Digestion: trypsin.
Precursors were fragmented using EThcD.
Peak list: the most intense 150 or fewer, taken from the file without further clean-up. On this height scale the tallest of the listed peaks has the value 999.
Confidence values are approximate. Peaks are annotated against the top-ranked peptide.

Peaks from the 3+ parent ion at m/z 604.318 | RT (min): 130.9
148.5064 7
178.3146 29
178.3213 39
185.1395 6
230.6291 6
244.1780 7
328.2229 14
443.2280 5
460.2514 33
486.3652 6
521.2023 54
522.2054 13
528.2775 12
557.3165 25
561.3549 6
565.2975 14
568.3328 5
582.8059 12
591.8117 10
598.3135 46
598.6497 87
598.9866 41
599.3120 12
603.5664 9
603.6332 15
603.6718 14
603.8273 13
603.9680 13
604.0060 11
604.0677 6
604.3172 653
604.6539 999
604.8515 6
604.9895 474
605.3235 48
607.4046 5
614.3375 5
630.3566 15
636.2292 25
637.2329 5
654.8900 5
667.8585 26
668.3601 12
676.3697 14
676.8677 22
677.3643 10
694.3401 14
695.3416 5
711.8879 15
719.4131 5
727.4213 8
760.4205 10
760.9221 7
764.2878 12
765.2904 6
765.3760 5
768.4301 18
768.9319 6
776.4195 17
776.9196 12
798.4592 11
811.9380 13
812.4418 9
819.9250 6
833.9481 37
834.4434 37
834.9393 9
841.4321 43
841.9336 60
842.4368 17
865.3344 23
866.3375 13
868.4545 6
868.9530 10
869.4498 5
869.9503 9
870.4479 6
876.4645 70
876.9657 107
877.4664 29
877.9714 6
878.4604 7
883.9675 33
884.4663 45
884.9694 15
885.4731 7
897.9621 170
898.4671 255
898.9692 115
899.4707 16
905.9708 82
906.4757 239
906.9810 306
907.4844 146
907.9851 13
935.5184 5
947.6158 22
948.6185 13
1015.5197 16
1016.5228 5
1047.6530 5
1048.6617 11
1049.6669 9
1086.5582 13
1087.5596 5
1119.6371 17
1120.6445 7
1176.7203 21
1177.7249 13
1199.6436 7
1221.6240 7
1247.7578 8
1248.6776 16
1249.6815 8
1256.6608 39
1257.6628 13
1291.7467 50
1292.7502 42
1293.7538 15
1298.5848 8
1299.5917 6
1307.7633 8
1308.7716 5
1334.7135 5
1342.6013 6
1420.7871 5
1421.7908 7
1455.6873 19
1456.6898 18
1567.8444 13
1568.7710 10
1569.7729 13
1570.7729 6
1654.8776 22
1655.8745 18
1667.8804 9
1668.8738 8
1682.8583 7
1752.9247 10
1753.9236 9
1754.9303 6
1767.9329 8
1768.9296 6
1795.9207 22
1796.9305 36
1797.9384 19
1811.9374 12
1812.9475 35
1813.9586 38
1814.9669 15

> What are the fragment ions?
486.3652: y4, 561.3549: y10²⁺, 1307.7633: y12, 1567.8444: y14, 841.9336: y15²⁺, 244.1780: z2, 607.4046: z5, 947.6158: z8, 1048.6617: z9, 1176.7203: z11, 1291.7467: z12, 1420.7871: z13, 776.4195: z14²⁺, 521.2023: c4, 636.2292: c5, 764.2878: c7, 865.3344: c8, 1342.6013: c12, 1455.6873: c13, 1568.7710: c14, 841.4321: c15²⁺, 1047.6530: y9-NH3, 948.6185: z8+H, 1049.6669: z9+H, 1177.7249: z11+H, 1292.7502: z12+H, 1421.7908: z13+H, 598.3135: prec-H2O³⁺, 604.3172: prec³⁺, 905.9708: prec²⁺, 522.2054: c4 M+1, 598.6497: prec-H2O³⁺ M+1, 598.9866: prec-H2O³⁺ M+2, 604.6539: prec³⁺ M+1, 604.9895: prec³⁺ M+2, 605.3235: prec³⁺ M+3, 637.2329: c5 M+1, 765.2904: c7 M+1, 776.9196: z14²⁺ M+1, 842.4368: y15²⁺ M+1, 866.3375: c8 M+1, 1293.7538: z12+H M+1, 1308.7716: y12 M+1, 1456.6898: c13 M+1, 1569.7729: c14 M+1, 1570.7729: c14 M+2

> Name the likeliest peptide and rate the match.
QDMEDAGTNLIHIILK (99%)

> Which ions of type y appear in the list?
y4, y10, y12, y14 and y15.

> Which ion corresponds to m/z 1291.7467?
That peak, m/z 1291.7467, is z12: the last 12 residues (DAGTNLIHIILK), charge 1+.